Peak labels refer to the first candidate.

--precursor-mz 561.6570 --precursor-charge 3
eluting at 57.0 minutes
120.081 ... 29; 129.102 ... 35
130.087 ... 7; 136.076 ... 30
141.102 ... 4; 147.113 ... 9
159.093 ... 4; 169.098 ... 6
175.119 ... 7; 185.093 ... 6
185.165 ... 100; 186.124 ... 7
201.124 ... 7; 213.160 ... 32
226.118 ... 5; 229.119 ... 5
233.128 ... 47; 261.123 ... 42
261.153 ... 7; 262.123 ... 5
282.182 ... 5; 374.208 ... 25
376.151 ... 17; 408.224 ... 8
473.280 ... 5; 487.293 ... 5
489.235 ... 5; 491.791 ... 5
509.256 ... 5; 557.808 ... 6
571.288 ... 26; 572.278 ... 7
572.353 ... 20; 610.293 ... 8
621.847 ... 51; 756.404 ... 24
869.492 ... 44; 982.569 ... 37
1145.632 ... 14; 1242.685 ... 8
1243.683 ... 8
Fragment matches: 147.113 y1 +K, 261.153 y2 +N, 408.224 y3 +F, 571.288 y4 +Y, 756.404 y5 +K(+57.02), 869.492 y6 +L, 982.569 y7 +L, 491.791 y7++, 1145.632 y8 +Y, 1242.685 y9 +P, 621.847 y9++, 213.160 b2 +LV, 129.102 y1-H2O, 130.087 y1-NH3, 185.165 a2, 201.124 LD-CO internal, 229.119 LD internal, 233.128 PY-CO internal, 261.123 PY internal, 374.208 PYL internal, 376.151 DPY internal, 487.293 PYLL internal, 489.235 LDPY internal, 610.293 K(+57.02)YFN internal, 120.081 imm F, 136.076 imm Y, 1243.683 y9 13C
First choice: LVLDPYLLK(+57.02)YFNK (confidence 90%)
Modifications: carbamidomethylation on K9
Molecular formula: C83H127N17O20
Monoisotopic mass: 1681.9443 Da
Bond coverage: 10 of 12
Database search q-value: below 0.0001
Organism: Homo sapiens
Measured neutral mass: 1681.949 Da
Order not fixed by the main ion series: L1-V2, L3-D4

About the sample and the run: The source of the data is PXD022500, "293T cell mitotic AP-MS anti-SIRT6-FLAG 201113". Organism of origin: Homo sapiens. Recorded for this sample: strain: HEK293T; material: cells; treatment: paclitaxel (mitotic arrest); time: mitosis; medium: DMEM with 10% fetal bovine serum; extract: anti-FLAG immunoprecipitation, in-gel digest. The sample was digested using trypsin. The fragmentation method was HCD, and the measurements were made on Q Exactive HF.